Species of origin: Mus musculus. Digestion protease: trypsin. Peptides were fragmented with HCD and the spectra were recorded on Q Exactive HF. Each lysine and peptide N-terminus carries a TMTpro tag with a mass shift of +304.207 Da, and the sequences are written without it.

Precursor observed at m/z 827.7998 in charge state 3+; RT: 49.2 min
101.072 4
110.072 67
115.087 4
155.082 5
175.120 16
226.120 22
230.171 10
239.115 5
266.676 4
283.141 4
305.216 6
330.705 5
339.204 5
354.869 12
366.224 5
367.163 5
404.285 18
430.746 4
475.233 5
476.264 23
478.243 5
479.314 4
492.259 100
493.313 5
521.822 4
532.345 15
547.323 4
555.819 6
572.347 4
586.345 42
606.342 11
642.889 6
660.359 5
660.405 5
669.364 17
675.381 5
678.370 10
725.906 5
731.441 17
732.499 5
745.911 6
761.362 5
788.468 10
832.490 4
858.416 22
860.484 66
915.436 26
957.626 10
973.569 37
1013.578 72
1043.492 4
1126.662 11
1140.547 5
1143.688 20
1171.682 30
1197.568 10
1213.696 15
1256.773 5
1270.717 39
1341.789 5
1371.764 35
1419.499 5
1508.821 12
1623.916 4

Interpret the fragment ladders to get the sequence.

Precursor (3+) at m/z 827.7998: neutral mass 2480.378 Da.

y series | from C-terminus | start H2O + H+ (19.018):
y1 175.120: +156.102 = R
y? 547.323: +372.203 = an unassigned stretch
y? 675.381: +128.058 = Q
y? 788.468: +113.087 = L/I
y? 1013.578: +225.110 = a gap (could be P + Q, in either order)
y? 1126.662: +113.084 = L/I
y? 1213.696: +87.034 = S
y? 1270.717: +57.021 = G
y? 1371.764: +101.047 = T
y? 1508.821: +137.057 = H
MH+ exceeds the last y ion by 972.56, corresponding to an unassigned stretch

b ladder, starting at 1.007 for a proton, read from the N-terminus:
b1 404.285: +403.278 = V with the terminal +304.21
b2 532.345: +128.060 = Q
b3 660.405: +128.060 = Q
b4 731.441: +71.036 = A
b5 860.484: +129.043 = E
b6 973.569: +113.085 = L/I

Sequence with mass gaps: VQQAELHTGSL<225.110>LQ<372.203>R. L is written for L/I.

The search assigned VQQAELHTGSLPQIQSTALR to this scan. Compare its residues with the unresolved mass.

225.110: PQ, 225.111 by calculation
372.203: STAL, 372.201 by calculation
Peptide mass: 2480.367 Da (calculated).

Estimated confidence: 99%
What each peak is: imm Q at 101.072; imm H at 110.072; y1 at 175.120; int. PQ at 226.120; int. HT at 239.115; tag ion at 305.216; int. LPQ at 339.204; b1 at 404.285; b2 at 532.345; y5 at 547.323; b7 2+ at 555.819; b8 2+ at 606.342; b3 at 660.405; b10-H2O 2+ at 669.364; y6 at 675.381; b10 2+ at 678.370; b11-H2O 2+ at 725.906; b4 at 731.441; y14-H2O 2+ at 745.911; y7 at 788.468; a5 at 832.490; b5 at 860.484; b6 at 973.569; y9 at 1013.578; y10 at 1126.662; y11 at 1213.696; y12 at 1270.717; y13 at 1371.764; y14 at 1508.821